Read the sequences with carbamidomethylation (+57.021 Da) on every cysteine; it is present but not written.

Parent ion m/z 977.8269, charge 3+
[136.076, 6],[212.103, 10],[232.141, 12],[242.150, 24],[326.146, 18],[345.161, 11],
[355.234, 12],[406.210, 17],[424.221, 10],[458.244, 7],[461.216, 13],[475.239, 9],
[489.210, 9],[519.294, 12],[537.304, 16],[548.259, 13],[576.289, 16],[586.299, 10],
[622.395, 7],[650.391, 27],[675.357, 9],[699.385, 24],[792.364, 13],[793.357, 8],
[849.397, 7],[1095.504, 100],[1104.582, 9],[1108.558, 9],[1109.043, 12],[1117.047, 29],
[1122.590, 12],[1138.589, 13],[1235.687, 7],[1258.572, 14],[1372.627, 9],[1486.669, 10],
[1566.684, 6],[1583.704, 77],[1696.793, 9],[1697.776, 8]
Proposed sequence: IQLACLPPAGTILPNNYPCYVTGWGR
Estimated confidence: high, 99%
Lower-ranked matches: none
Molecular formula: C133H203N35O36S2; Backbone bonds with an ion: 15 of 25; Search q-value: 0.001; Residues the ladder does not order: I1-Q2, A4-C5, P7-T11, P18-Y20, G23-W24, G25-R26
Ion assignments:
232.14,y2
475.24,y4
576.29,y5
675.36,y6
1095.50,y9
548.26,y9^2
1258.57,y10
1372.63,y11
1486.67,y12
1583.70,y13
792.36,y13^2
1696.79,y14
1117.05,y20^2
242.15,b2
355.23,b3
586.30,b5
699.39,b6
1122.59,b11
1235.69,b12
1566.68,y13-17
1104.58,b11-18
212.10,internal-PN
326.15,internal-PNN
345.16,internal-LAC
424.22,internal-PPAGT
458.24,internal-LACL
489.21,internal-PNNY
537.30,internal-PPAGTI
136.08,Imm-Y

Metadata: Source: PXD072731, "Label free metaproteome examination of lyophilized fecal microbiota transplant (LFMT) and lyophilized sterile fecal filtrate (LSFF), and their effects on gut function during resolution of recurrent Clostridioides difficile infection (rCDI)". Taxonomy: Homo sapiens. The proteins had been digested by trypsin. Data were collected with HCD fragmentation on Orbitrap Exploris 480.